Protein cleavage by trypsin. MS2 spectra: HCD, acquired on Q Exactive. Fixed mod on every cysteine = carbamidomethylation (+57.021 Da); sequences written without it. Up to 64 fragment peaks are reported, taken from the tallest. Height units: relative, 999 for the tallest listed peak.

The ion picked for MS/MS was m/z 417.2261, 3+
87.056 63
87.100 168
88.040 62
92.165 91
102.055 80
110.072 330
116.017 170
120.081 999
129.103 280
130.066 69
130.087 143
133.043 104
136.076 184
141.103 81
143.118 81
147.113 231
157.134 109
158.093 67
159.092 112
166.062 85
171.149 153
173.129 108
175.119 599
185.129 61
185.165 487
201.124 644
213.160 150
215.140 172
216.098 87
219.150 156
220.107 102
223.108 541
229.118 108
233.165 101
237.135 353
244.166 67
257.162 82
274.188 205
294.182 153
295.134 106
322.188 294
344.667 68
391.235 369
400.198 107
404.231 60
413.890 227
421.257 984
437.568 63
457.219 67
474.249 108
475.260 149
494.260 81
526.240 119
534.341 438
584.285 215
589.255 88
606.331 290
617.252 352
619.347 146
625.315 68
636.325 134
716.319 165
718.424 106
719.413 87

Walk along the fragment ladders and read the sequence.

With m/z 417.2261 and charge 3+, the precursor has a neutral mass of 1248.656 Da.

From the C-terminus, the y series, with water plus one proton (19.018) as its origin:
y1 175.119: +156.101 = R
y2 274.188: +99.069 = V
y3 421.257: +147.069 = F
y4 534.341: +113.084 = L/I
What is left from the last y ion to MH+: 715.32 = a stretch of undetermined residues

b ions read from the N-terminal end; the starting point is a proton (1.007):
b2 237.135: +236.128 = a gap that may be H + V (this step gives no order)
b3 400.198: +163.063 = Y
b4 457.219: +57.021 = G
b5 617.252: +160.033 = C(+57.02)
b6 716.319: +99.067 = V

The steps fix [gap 236.128]YGCVLFVR, where a mass stands for residues that they leave open. Each L may be isoleucine.

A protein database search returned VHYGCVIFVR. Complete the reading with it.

236.128: VH, 236.127 by calculation
The peptide's calculated mass is 1248.644 Da.

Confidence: near certain
Peak identities:
* 175.119 = y1
* 274.188 = y2
* 421.257 = y3
* 534.341 = y4
* 237.135 = b2
* 400.198 = b3
* 457.219 = b4
* 617.252 = b5
* 716.319 = b6
* 158.093 = y1-NH3
* 257.162 = y2-NH3
* 404.231 = y3-NH3
* 220.107 = b4-H2O++
* 589.255 = a5
* 185.165 = int(VI-CO)
* 213.160 = int(VI)
* 110.072 = imm. H
* 120.081 = imm. F
* 133.043 = imm. C(cam)
* 136.076 = imm. Y